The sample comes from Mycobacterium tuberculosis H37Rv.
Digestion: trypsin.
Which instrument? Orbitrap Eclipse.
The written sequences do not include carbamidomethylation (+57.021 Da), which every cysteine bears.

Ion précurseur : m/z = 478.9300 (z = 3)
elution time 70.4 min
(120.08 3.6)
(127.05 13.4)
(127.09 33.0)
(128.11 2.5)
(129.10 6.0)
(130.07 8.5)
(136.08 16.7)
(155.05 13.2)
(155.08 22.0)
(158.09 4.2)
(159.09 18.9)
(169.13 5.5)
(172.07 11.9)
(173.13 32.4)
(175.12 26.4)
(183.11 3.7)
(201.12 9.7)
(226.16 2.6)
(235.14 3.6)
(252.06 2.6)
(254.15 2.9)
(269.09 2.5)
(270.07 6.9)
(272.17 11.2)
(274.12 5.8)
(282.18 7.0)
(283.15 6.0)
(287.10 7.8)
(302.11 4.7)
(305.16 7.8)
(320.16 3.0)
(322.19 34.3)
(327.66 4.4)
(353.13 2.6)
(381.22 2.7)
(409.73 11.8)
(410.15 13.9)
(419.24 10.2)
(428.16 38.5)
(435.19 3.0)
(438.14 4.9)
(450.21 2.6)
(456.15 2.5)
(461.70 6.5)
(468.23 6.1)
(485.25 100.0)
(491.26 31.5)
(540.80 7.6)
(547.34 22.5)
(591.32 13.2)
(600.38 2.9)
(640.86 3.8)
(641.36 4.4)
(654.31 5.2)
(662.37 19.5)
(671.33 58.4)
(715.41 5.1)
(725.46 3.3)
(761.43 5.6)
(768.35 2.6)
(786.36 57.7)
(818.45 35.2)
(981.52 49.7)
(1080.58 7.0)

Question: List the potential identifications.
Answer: GPVTVYGVDKFPR
Confidence in the match: 99%

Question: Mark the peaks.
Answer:
Imm-F	120.08
a2+	127.09
Imm-Y	136.08
b2+	155.08
y1-NH3+	158.09
y1+	175.12
a3+	226.16
b3+	254.15
y2+	272.17
internal-VYG	320.16
y6++	381.22
y7++	409.73
y3+	419.24
internal-YGVD	435.19
y8++	491.26
y9++	540.80
y4+	547.34
y10++	591.32
y11++	640.86
y11++ isotope	641.36
y5+	662.37
y6+	761.43
y7+	818.45
y8+	981.52
y9+	1080.58
Likely co-fragmented peptide: GNDWYFR, 2+, precursor 479.22. Ions: b2+ 172.07, b3+ 287.10, y2+ 322.19, y3+ 485.25, y4+ 671.33, y5+ 786.36